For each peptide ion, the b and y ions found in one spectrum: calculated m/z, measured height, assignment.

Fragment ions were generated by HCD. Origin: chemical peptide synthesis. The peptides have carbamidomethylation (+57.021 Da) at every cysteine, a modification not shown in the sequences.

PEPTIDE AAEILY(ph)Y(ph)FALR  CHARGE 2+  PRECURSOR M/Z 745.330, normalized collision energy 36
143.081 72 b2
175.119 87 y1
272.124 91 b3
288.203 30 y2
359.240 21 y3
506.309 20 y4
553.230 33 y7^2
749.338 31 y5
992.368 85 y6
1105.452 100 y7
1218.536 20 y8

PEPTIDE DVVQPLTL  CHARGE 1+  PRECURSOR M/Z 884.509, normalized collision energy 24
215.103 5 b2
233.150 3 y2
314.171 10 b3
442.230 14 b4
443.286 100 y4
539.282 4 b5
571.345 15 y5
652.366 12 b6
670.413 3 y6
753.414 17 b7

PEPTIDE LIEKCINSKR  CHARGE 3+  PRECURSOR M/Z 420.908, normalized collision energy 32
175.119 29 y1
195.627 2 y3^2
227.175 12 b2
303.214 6 y2
389.205 15 y6^2
390.246 23 y3
436.239 2 b7^2
453.253 53 y7^2
504.289 56 y4
517.774 51 y8^2
574.316 37 y9^2
617.373 46 y5
644.344 5 b5
777.404 100 y6
905.499 17 y7
1034.541 4 y8

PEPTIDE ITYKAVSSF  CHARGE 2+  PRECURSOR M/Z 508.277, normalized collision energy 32
166.086 100 y1
215.139 37 b2
253.118 46 y2
340.150 10 y3
577.334 15 b5
638.351 25 y6
676.403 12 b6
763.435 10 b7
801.414 50 y7
850.467 6 b8
902.462 35 y8

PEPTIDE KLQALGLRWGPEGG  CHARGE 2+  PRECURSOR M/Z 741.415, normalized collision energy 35
133.061 4 y2
242.186 21 b2
262.103 3 y3
359.156 27 y4
370.245 19 b3
416.178 13 y5
440.790 1 b8^2
441.282 15 b4
554.366 10 b5
562.340 1 b10^2
602.257 10 y6
611.388 3 b6
675.388 6 b12^2
758.358 21 y7
871.442 15 y8
880.573 9 b8
928.464 100 y9
1041.548 73 y10
1066.652 1 b9
1112.585 93 y11
1123.673 6 b10
1240.643 78 y12
1353.727 37 y13